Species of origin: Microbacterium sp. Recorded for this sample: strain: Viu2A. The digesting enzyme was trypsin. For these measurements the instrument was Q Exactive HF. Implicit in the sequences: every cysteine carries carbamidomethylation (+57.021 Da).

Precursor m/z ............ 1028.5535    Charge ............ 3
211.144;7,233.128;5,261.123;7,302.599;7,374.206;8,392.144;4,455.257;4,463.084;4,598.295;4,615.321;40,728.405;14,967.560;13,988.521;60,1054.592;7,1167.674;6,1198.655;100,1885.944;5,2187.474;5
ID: AIAAGAKPSTVSIIDFDEVPIPYLPGNATR
Chance of being right: 0.90
Also possible: none
PTMs: none; Molecular formula: C140H223N35O43; Calculated mass: 3082.6339 Da; Precursor mass error: +1.5 ppm; Explained intensity: 93%; Bond coverage: 8 of 29; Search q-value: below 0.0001; Measured neutral mass: 3082.639 Da; Residues whose order the peaks leave open: A1-A6, K7-V11, I14-V19, P20-I21, P22-Y23, P25-R30
Matched peaks: y6 at 615.321 | y7 at 728.405 | y9 at 988.521 | y11 at 1198.655 | b6 at 455.257 | b11 at 967.560 | b12 at 1054.592 | b13 at 1167.674 | y6-17 at 598.295 | internal-PI at 211.144 | internal-PY-28 at 233.128 | internal-PY at 261.123 | internal-IPY at 374.206 | internal-FDE at 392.144